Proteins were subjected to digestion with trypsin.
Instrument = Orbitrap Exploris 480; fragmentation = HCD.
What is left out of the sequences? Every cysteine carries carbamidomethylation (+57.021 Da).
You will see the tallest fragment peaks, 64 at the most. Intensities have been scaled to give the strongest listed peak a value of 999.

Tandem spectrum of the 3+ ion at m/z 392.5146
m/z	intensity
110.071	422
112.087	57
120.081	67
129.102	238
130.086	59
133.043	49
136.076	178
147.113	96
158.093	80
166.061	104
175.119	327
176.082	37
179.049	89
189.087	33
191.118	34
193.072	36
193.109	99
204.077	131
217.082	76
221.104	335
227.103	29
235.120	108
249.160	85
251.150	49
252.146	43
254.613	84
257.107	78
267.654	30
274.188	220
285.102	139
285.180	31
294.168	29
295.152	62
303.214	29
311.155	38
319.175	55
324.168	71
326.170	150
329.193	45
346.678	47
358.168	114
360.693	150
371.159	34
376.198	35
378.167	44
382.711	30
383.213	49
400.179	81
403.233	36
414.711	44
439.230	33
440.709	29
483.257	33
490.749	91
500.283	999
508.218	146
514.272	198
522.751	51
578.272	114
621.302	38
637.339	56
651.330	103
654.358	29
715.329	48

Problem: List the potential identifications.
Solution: MSEIHGM[+15.9949]AQR (0.98)

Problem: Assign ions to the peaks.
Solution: 175.12: y1, 578.27: y5, 715.33: y6, 358.17: y6^2, 414.71: y7^2, 522.75: y9^2, 158.09: y1-NH3, 514.27: y5-CH4SO, 651.33: y6-CH4SO, 326.17: y6-CH4SO^2, 382.71: y7-CH4SO^2, 490.75: y9-CH4SO^2, 110.07: Imm-H, 112.09: Imm-R-NH3

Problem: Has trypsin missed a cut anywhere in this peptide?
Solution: Missed cleavages: none.